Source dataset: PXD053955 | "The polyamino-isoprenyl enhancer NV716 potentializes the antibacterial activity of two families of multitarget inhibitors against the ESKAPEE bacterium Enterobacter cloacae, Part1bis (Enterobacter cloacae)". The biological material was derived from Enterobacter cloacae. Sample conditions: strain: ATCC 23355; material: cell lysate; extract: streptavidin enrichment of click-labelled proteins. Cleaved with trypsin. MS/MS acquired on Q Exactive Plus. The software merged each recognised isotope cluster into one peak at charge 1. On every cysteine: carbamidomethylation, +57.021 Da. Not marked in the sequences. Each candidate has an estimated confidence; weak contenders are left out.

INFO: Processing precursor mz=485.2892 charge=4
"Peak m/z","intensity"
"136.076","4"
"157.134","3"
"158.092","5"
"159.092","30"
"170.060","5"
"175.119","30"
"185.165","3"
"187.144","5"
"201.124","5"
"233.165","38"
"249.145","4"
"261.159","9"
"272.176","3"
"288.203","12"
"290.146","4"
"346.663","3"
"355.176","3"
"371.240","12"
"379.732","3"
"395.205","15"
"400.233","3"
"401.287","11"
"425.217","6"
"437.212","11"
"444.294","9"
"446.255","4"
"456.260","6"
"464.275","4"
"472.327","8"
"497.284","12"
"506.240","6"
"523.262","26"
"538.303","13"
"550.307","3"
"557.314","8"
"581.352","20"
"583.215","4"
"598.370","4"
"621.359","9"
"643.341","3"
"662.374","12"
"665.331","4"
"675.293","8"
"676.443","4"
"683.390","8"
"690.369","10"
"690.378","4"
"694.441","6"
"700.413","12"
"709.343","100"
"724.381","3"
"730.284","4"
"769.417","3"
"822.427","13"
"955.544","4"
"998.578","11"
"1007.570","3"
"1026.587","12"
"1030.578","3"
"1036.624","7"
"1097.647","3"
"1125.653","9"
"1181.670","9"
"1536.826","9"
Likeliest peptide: MERKPTLVVALGGNALLR
Certainty: 90%
Matched intensity: 17%
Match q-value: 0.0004
Organism: Enterobacter cloacae
Order not shown by the fragments: M1-T6, L7-V8, V9-A10, G12-N14
Peak identities: y(1) 175.119; y(2) 288.203; y(3) 401.287; y(4) 472.327; y(7) 700.413; y(12)++ 598.370; b(8) 955.544; b(10) 1125.653; b(15)++ 769.417; y(1)-NH3 158.092; y(7)-NH3 683.390; a(10) 1097.647